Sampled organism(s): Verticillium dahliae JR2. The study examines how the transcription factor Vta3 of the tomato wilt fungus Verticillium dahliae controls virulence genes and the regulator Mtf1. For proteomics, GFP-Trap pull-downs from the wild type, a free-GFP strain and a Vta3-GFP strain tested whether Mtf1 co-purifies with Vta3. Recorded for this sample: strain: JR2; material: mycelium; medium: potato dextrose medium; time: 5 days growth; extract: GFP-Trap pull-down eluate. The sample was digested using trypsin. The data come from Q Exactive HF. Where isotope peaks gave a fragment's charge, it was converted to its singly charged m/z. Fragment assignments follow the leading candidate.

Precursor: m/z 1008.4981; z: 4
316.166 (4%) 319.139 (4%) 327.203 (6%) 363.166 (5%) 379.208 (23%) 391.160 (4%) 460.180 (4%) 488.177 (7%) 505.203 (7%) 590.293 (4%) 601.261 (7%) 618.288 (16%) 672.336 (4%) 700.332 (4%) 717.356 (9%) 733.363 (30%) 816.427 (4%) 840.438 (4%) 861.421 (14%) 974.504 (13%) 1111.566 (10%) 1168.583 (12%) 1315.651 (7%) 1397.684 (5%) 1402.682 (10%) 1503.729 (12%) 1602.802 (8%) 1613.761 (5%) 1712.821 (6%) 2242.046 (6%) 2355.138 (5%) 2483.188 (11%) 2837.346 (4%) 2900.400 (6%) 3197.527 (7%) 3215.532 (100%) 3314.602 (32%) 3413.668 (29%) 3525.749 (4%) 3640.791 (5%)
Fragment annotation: {"379.208": "y3", "733.363": "y7", "861.421": "y8", "974.504": "y9", "1111.566": "y10", "1168.583": "y11", "1315.651": "y12", "1402.682": "y13", "1503.729": "y14", "1602.802": "y15", "2900.400": "y27", "3215.532": "y30", "3314.602": "y31", "3413.668": "y32", "3640.791": "y34", "391.160": "b4", "505.203": "b5", "618.288": "b6", "717.356": "b7", "816.427": "b8", "3197.527": "y30-H2O", "488.177": "b5-NH3", "601.261": "b6-NH3", "700.332": "b7-NH3", "363.166": "a4", "590.293": "a6", "316.166": "internal-PFA", "319.139": "internal-GFN", "327.203": "internal-NIV"}
Ranking: {"DAGFNIVVPFAPGRVDATQEQTDVTSFGHLQPAADGFR": "high, 90%"}
Elemental formula: C179H268N50O57 | Mass error: +0.6 ppm | Share of listed intensity explained: 87% | Bonds covered: 16 of 37 | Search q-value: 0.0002 | Organism: Verticillium dahliae | Neutral mass: 4029.963 Da